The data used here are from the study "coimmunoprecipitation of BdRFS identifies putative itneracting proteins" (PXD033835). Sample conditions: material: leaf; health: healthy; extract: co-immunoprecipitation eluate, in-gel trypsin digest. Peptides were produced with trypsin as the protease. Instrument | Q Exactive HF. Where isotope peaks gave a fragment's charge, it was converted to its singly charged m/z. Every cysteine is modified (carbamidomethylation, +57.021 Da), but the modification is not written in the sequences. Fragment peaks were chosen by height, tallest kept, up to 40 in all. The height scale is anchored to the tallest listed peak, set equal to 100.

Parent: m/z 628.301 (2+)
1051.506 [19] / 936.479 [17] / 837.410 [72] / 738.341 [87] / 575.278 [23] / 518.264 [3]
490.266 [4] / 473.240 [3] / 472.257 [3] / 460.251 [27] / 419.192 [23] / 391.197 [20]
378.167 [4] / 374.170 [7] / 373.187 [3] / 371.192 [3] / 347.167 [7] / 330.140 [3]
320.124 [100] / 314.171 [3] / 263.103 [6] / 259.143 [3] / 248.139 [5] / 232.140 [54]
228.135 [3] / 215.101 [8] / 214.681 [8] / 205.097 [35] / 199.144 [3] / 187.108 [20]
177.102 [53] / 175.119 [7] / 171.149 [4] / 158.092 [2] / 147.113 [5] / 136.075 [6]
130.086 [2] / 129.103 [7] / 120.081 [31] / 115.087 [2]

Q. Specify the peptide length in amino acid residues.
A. Length: 11 residues.

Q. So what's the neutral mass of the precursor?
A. With 1.00728 as the proton mass, (m/z − 1.00728) × 2 = 1254.587 Da.

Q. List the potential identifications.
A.
* GFDVVYDIN[Deamidated]GR, 99%

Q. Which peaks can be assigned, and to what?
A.
- 120.08: imm(F)
- 136.08: imm(Y)
- 158.09: y1-NH3
- 171.15: internal VV-CO
- 175.12: y1
- 177.10: a2
- 187.11: internal DV-CO
- 199.14: internal VV
- 205.10: b2
- 215.10: internal DV
- 232.14: y2
- 263.10: internal FD
- 314.17: internal DVV
- 320.12: b3
- 330.14: y3-NH3
- 347.17: y3
- 378.17: internal VYD
- 391.20: a4
- 419.19: b4
- 460.25: y4
- 490.27: a5
- 518.26: b5
- 575.28: y5
- 738.34: y6
- 837.41: y7
- 936.48: y8
- 1051.51: y9

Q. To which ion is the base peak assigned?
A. mz=320.124; ion=b3; description=the first 3 residues (GFD), charge 1+

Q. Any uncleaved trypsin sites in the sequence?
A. It has none.

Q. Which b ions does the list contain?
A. b2, b3, b4 and b5.

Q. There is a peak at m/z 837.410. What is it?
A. m/z: 837.410 | Ion: y7 | Description: the last 7 residues (VYDINGR), charge 1+